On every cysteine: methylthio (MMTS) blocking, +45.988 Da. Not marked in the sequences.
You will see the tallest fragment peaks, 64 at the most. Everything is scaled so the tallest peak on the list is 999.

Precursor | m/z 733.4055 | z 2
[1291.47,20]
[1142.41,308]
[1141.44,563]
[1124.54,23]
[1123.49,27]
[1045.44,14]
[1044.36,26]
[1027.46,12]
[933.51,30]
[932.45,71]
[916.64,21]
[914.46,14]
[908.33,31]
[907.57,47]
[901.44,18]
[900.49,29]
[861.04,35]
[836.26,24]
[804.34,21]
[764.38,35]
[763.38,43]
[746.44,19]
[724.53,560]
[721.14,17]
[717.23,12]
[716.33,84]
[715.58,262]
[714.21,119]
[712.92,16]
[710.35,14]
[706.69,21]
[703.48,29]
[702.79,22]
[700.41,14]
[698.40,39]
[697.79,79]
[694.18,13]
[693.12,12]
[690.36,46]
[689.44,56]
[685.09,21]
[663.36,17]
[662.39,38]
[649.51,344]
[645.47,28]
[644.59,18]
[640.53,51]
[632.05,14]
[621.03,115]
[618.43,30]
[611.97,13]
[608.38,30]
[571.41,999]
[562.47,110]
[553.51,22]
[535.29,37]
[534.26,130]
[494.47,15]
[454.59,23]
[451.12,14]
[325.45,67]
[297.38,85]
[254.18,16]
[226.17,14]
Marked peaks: 534.26 = y4 | 662.39 = y5 | 763.38 = y6 | 900.49 = y7 | 1141.44 = y10 | 571.41 = y10++ | 621.03 = y11++ | 649.51 = y12++ | 697.79 = y13++ | 804.34 = b9 | 932.45 = b10 | 1123.49 = y10-H2O | 562.47 = y10-H2O++ | 914.46 = b10-H2O | 724.53 = p-H2O++ | 535.29 = y4 13C | 663.36 = y5 13C | 901.44 = y7 13C | 933.51 = b10 13C | 1142.41 = y10 13C
Top candidate: APGVPGSHTKPYVR
Reliability: fairly high
Modifications: none
Molecular formula: C66H104N20O18
Theoretical neutral mass: 1464.7837 Da
Precursor mass error: +8.7 ppm
Share of listed intensity explained: 70%
Protein match: Large ribosomal subunit protein eL18 (BEMITA_LOCUS1320, A0A9P0EZA7)
Residues: 155-168

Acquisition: Taxon: Bemisia tabaci. Sample details: material: whole adult insects; medium: cotton seedlings. Digestion of the proteins employed trypsin. Acquired on LTQ Orbitrap Velos. MS2 resolution: low (0.5 m/z tolerance).